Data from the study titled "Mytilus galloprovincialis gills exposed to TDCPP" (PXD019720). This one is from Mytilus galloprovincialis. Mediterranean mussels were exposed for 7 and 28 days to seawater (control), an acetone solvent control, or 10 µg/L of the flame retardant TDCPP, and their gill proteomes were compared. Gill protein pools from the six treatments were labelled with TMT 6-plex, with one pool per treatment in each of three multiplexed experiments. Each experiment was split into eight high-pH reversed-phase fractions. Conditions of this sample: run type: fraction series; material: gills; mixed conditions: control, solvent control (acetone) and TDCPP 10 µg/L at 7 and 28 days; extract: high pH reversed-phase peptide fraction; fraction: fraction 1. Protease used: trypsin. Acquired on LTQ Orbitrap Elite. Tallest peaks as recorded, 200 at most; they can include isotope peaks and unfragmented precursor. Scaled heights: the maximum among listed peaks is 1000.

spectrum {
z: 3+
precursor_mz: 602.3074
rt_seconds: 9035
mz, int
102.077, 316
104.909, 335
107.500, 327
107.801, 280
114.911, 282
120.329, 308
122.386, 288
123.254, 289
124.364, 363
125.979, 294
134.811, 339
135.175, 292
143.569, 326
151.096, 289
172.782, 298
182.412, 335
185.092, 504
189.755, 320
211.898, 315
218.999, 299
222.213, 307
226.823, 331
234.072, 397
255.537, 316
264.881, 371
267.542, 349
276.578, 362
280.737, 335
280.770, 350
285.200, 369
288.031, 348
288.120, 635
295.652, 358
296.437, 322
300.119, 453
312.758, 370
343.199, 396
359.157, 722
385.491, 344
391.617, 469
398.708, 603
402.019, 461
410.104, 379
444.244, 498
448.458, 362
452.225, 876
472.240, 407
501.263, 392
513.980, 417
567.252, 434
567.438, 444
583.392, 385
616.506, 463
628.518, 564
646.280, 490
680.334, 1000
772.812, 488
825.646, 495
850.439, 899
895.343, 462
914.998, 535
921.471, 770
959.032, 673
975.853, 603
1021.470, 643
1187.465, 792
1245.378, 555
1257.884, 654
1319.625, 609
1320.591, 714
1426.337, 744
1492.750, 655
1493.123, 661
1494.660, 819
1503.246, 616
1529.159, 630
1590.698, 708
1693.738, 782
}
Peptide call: TGEALIPSDAGILDNYR, probability 0.99
Modified residues: none
Molecular formula: C78H125N21O28
Calculated mass: 1803.9003 Da
Error: +0.0 ppm
Share of listed intensity explained: 17%
Backbone bonds with an ion: 8 of 16
Source protein: T-complex protein 1 subunit zeta (MGAL_10B007667, A0A8B6F9J1)
Position in protein: 483-499
Organism: Mytilus galloprovincialis
Order taken from the database: T1-E3, I6-D9, G11-I12, N15-R17
Ions assigned: b3 (288.120), b4 (359.157), a5 (444.244), y3 (452.225), b5 (472.240), y4 (567.252), y5 (680.334), y7 (850.439), y8 (921.471)